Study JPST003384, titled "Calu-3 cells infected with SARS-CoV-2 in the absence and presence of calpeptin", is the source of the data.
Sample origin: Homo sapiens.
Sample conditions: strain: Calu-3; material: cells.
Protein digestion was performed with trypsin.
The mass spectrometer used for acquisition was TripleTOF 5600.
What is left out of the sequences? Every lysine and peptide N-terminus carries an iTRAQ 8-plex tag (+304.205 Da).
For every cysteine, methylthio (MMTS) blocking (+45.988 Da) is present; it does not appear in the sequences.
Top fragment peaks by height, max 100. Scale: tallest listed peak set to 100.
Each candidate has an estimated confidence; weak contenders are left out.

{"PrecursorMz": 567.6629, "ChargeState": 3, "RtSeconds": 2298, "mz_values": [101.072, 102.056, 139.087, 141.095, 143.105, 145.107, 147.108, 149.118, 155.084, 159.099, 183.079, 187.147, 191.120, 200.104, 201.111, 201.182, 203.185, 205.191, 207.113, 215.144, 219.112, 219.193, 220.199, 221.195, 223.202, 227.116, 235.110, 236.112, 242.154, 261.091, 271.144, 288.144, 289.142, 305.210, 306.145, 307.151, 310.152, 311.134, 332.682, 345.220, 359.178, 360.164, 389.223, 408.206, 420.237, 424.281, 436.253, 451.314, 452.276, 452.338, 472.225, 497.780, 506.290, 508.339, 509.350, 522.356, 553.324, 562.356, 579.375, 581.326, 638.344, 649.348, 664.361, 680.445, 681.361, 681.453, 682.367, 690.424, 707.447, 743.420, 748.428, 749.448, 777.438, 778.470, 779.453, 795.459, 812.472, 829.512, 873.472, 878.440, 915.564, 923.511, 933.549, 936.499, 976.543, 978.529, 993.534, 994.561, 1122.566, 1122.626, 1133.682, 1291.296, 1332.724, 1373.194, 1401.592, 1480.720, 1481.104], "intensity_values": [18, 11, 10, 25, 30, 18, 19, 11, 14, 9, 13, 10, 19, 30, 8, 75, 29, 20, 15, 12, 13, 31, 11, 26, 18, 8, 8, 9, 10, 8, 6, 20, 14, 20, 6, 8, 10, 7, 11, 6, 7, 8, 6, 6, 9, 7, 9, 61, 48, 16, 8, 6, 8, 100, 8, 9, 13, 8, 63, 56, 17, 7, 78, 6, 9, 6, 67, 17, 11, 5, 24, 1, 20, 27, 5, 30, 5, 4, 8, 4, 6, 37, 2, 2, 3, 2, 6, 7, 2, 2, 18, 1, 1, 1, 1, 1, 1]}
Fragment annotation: {"451.314": "y1", "508.339": "y2", "579.375": "y3", "707.447": "y4", "778.470": "y5", "452.276": "b1", "581.326": "b2", "682.367": "b3", "795.459": "b4", "923.511": "b5", "994.561": "b6", "1122.626": "b7", "562.356": "y3-NH3", "664.361": "b3-H2O", "777.438": "b4-H2O", "976.543": "b6-H2O", "424.281": "a1", "553.324": "a2", "200.104": "int. QA", "101.072": "Q immonium", "102.056": "E immonium", "305.210": "whole tag"}
Peptide call: FETLQAQAGK, near certain
Formula: C62[13C]14H125N19[15N]2O22
Precursor mass error: -2.9 ppm
Explained intensity: 46%
Bonds covered: 9 of 9
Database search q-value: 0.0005
Protein: Keratin, type II cytoskeletal 7 (KRT7, P08729)
Taxon: Homo sapiens
Observed mass: 1699.967 Da